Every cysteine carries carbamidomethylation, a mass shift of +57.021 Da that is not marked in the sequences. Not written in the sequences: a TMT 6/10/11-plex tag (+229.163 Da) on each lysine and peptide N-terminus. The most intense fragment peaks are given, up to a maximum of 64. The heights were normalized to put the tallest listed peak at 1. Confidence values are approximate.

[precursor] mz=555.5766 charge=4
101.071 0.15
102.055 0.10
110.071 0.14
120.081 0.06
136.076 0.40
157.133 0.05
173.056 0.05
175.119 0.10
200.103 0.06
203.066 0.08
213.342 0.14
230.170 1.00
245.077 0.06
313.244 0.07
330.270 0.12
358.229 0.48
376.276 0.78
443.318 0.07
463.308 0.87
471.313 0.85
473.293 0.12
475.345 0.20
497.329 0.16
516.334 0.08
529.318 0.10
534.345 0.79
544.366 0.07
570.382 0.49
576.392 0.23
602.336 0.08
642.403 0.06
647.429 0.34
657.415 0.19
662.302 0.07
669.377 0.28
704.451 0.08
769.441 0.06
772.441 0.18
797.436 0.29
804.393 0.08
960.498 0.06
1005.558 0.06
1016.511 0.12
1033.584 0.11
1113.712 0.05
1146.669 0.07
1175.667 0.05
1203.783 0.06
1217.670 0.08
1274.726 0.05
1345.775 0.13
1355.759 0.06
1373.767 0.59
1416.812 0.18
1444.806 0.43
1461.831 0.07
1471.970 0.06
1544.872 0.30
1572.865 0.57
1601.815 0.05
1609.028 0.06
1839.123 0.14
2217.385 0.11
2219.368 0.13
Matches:
- QLVSDEDKAQLASK (99%)
Precursor error: -0.2 ppm
Intensity explained: 70%
Bonds covered: 12 of 13
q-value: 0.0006
Source protein: Large ribosomal subunit protein uL3m (MRPL3, P09001)
Taxon: Homo sapiens
Ions assigned: 230.170: cleaved tag | 463.308: y2 | 471.313: b2 | 534.345: y3 | 376.276: y1 | 1373.767: b8 | 1572.865: b10 | 570.382: b3 | 358.229: b1 | 1444.806: b9 | 647.429: y4 | 1544.872: y10-H2O | 657.415: b4 | 772.441: b5 | 1416.812: a9 | 101.071: Q immonium | 1345.775: a8 | 1016.511: b7 | 473.293: internal DK | 102.055: E immonium | 602.336: internal EDK | 203.066: internal SD | 516.334: y3-H2O | 443.318: a2 | 200.103: internal AQ | 1203.783: y7 | 1355.759: b8-H2O | 245.077: internal DE

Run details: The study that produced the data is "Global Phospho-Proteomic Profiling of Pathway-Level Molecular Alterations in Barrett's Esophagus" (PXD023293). Organism(s): Homo sapiens. Pilot study mapping proteome and phosphoproteome changes in Barrett's esophagus lesions versus paired adjacent normal squamous tissue and biopsies from non-Barrett's patients. Two cohorts of ten biopsies each (discovery, deeply fractionated; validation, shallow) were TMT-multiplexed, with phosphopeptide enrichment. Recorded for this sample: material: esophageal biopsy; multiplexed: Barrett's esophagus, paired adjacent normal and non-Barrett's control biopsies. Digestion protease: trypsin. The mass spectrometer was Q Exactive HF-X. Processing: isotope clusters collapsed and converted to charge 1; other peaks left as measured.